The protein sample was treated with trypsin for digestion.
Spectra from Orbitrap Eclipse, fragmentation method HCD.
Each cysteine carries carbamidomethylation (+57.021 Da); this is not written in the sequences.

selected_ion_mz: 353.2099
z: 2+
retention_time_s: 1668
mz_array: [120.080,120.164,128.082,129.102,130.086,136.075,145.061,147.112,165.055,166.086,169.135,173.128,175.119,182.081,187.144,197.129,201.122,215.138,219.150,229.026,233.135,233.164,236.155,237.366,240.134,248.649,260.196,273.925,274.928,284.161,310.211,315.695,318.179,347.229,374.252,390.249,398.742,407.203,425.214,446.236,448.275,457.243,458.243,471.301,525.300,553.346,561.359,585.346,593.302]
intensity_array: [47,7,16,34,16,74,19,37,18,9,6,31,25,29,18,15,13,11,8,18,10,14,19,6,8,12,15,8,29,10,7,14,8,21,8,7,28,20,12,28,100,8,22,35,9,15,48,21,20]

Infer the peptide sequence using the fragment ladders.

The precursor at m/z 353.2099, charge 2+, has a neutral mass of 704.405 Da.

y series, reading in from the C-terminus, initial value water plus a proton (19.018):
y1 147.112: +128.094 = K
y2 260.196: +113.084 = L/I
y3 347.229: +87.033 = S
y4 448.275: +101.046 = T
y5 561.359: +113.084 = L/I
Delta (MH+ - last y): 144.05 = a gap that fits G + S (order open)

So far the sequence reads <144.05>LTSLK, with masses in place of the unread parts. Leu and Ile weigh the same, so both are written L.

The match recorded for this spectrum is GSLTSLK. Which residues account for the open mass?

144.05: GS, 144.053 by calculation
Total: 704.407 Da calculated, 704.405 Da from the precursor.

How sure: firm, 98%
Labelled peaks:
- y1-H2O, 129.10
- y1-NH3, 130.09
- b2, 145.06
- y1, 147.11
- b3-H2O, 240.13
- y2, 260.20
- y6-H2O(2+), 315.70
- y3, 347.23
- y4, 448.28
- y5, 561.36